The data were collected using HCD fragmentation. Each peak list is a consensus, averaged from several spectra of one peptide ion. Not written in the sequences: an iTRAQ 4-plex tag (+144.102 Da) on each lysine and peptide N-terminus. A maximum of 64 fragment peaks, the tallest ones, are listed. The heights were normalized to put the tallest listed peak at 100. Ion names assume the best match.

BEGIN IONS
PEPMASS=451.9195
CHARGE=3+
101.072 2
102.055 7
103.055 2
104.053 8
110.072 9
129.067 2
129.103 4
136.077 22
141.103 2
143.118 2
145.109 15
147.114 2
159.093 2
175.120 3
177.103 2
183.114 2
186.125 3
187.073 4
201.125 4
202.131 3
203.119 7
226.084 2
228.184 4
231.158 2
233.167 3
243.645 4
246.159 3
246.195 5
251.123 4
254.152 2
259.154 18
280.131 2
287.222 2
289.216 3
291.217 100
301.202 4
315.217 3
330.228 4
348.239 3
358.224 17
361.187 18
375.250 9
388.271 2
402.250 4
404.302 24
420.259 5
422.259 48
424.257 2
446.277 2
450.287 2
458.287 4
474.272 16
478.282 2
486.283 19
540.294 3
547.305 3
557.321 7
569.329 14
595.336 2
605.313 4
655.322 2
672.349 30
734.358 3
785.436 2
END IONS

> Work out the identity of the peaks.
291.217 -> y1, 422.259 -> y2, 569.329 -> y3, 259.154 -> b1, 358.224 -> b2, 486.283 -> b3, 557.321 -> b4, 672.349 -> b5, 785.436 -> b6, 203.119 -> y2-NH3^2, 540.294 -> b4-NH3, 655.322 -> b5-NH3, 231.158 -> a1, 330.228 -> a2, 458.287 -> a3, 187.073 -> internal AD, 101.072 -> immonium Q, 104.053 -> immonium M, 145.109 -> tag ion

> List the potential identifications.
NVQADLFMK
Probability: 99%

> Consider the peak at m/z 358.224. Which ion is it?
m/z 358.224 is due to b2, that is, the first 2 residues (NV), charge 1+.

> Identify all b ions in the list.
b1, b2, b3, b4, b5 and b6.